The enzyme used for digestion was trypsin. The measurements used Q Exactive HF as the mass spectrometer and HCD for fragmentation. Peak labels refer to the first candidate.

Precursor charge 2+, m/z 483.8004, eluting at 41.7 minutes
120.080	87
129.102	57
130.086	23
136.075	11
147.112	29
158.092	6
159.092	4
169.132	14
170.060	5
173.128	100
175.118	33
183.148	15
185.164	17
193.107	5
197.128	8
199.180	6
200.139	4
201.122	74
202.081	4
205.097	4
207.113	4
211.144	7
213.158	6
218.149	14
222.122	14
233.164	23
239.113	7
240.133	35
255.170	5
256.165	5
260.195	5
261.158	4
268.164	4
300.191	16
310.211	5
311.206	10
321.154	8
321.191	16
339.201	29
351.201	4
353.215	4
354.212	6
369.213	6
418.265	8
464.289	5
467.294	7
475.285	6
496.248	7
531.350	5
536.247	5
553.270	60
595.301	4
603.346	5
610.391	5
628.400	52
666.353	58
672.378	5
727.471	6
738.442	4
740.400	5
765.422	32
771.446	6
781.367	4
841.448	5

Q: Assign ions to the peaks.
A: 147.112 [y_1]; 260.195 [y_2]; 418.265 [y_4]; 531.350 [y_5]; 628.400 [y_6]; 727.471 [y_7]; 240.133 [b_2]; 339.201 [b_3]; 129.102 [y_1-H2O]; 130.086 [y_1-NH3]; 201.122 [y_4-NH3^2]; 610.391 [y_6-H2O]; 222.122 [b_2-H2O]; 321.191 [b_3-H2O]; 311.206 [a_3]; 475.285 [prec-NH3^2]; 268.164 [PLG internal]; 310.211 [VPL internal]; 369.213 [PLGT internal]

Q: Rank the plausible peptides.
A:
1) (-17.03)-QKVPLGTLK (prob. 99%)

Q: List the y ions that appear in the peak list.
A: y1, y2, y4, y5, y6 and y7.

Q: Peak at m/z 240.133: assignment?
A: m/z 240.133 is assigned as b_2, that is, the first 2 residues (QK), charge 1+.

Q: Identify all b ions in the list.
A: b2 and b3.

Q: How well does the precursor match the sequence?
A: The theoretical value, m/z 483.8028, yields a relative error of -4.9 ppm.